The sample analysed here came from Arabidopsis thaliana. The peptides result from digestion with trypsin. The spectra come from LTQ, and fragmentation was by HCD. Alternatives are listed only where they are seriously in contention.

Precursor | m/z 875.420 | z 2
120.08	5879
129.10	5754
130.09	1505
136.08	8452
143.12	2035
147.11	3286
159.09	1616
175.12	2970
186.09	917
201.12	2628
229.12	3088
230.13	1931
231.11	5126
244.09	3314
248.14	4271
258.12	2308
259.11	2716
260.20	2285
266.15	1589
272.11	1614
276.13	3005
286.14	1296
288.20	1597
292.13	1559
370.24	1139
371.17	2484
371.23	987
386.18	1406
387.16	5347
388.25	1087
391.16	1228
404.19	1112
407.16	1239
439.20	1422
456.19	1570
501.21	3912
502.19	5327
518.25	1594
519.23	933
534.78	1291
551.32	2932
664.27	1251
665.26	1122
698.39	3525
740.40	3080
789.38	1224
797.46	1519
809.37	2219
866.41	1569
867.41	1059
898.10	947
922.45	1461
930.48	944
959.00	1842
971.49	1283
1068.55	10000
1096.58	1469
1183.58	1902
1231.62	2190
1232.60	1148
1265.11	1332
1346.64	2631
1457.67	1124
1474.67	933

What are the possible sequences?
QFQDYPC(+71.04)VFYQIK
ID confidence: fairly confident, 90%

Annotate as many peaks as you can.
y8 (1068.55), Imm-Y (136.08), Imm-F (120.08), y1-H2O (129.10), b3-NH3 (387.16), b4-NH3 (502.19), a2 (248.14), b4-H2O (501.21), y5 (698.39), QD internal (244.09), y1 (147.11), b2 (276.13), y4 (551.32), b2-NH3 (259.11), y10 (1346.64), PC(+71.04)V internal (371.17), b2-H2O (258.12), y2 (260.20), PC(+71.04)VFYQ internal (809.37), y9 (1231.62), PC(+71.04) internal (272.11), PC(+71.04)VF internal (518.25), precursor-H2O(2+) (866.41), YQ internal (292.13), y6 (797.46), y1-NH3 (130.09), FYQ internal (439.20), b3-H2O (386.18), y8(2+) (534.78), y7 (971.49), b5-H2O (664.27), QDY internal (407.16), FQD internal (391.16), y3-H2O (370.24), y11-NH3 (1457.67), b5-NH3 (665.26), b3 (404.19), y3 (388.25), y3-NH3 (371.23), b4 (519.23)